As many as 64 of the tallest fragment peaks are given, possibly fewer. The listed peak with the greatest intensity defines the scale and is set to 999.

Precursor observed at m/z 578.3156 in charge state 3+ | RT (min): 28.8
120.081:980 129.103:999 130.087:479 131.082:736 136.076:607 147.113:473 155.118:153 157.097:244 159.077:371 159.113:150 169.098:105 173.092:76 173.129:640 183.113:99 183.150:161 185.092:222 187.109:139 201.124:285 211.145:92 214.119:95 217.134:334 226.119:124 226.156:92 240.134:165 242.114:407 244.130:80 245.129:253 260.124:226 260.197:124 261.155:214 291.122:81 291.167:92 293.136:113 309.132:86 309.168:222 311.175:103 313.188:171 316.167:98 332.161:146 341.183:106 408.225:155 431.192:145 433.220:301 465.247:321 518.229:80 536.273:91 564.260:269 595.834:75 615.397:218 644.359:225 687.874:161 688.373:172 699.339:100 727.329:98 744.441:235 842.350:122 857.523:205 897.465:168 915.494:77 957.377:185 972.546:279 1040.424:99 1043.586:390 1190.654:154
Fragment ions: {"imm(F)": 120.081, "y1-18": 129.103, "y1-17": 130.087, "a2": 131.082, "y1": 147.113, "b2": 159.077, "b3-18": 242.114, "b3": 260.124, "internal-PFA": 316.167, "internal-SPF": 332.161, "b4-18": 341.183, "internal-PFAD": 431.192, "y10^2+": 595.834, "y5": 615.397, "y11^2+": 644.359, "y12^2+": 687.874, "y12^2+ isotope": 688.373, "y6": 744.441, "y7": 857.523, "y8": 972.546, "y9": 1043.586, "y10": 1190.654}
What it could be:
#1 SATVSPFADLEARLQK, 99%
Mass error: +5.4 ppm
Share of listed intensity explained: 50%
Species: Nitrospira moscoviensis
Neutral mass: 1731.925 Da

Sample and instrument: Organism: Nitrospira moscoviensis. Experimental condition: strain: M-1; genome: NZ_CP011801.1; material: cells; medium: NOB mineral salts medium with nitrite; setting: membrane bioreactor, steady state; extract: membrane protein fraction (DDM solubilised). Proteins were subjected to digestion with trypsin. Analysis was carried out on Q Exactive.